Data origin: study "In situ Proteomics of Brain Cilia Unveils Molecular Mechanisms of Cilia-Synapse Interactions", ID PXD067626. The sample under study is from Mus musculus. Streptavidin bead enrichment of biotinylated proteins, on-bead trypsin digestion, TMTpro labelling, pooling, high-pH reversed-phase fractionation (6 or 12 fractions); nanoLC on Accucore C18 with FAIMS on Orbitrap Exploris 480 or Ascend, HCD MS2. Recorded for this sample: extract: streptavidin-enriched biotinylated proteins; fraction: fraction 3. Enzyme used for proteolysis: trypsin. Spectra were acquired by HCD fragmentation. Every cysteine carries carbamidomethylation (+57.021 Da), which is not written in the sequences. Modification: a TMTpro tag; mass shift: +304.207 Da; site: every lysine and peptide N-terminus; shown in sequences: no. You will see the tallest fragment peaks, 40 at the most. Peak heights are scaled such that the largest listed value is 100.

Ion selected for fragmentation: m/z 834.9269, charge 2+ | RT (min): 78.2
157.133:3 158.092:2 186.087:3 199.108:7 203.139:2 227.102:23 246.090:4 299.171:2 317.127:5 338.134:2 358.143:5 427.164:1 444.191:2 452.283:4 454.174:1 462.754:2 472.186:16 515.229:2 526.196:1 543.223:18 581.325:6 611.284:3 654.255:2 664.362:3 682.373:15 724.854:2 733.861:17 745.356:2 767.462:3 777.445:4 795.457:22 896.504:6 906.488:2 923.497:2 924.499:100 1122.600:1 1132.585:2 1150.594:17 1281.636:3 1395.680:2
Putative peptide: FETLEPEMNALA
Probability: 0.99
Mods: only the fixed ones; Molecular formula: C68[13C]7H118N14[15N]2O24S; Mass error: -0.5 ppm; Explained intensity: 88%; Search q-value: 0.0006; Organism: Mus musculus; Neutral mass: 1667.839 Da; Specificity: one end was not made by the enzyme
Interpreted peaks: 924.499 [b5]; 227.102 [int. EP]; 795.457 [b4]; 543.223 [int. PEMNA]; 1150.594 [b7]; 472.186 [int. PEMN]; 682.373 [b3]; 199.108 [int. EP-CO]; 896.504 [a5]; 581.325 [b2]; 358.143 [int. PEM]; 317.127 [int. MNA]; 452.283 [b1]; 777.445 [b4-H2O]; 246.090 [int. MN]; 1281.636 [b8]; 664.362 [b3-H2O]; 186.087 [int. NA]; 767.462 [a4]; 1132.585 [b7-H2O]; 203.139 [y2]; 906.488 [b5-H2O]; 745.356 [y7]; 158.092 [int. NA-CO]; 299.171 [int. NAL]; 1395.680 [b9]; 1122.600 [a7]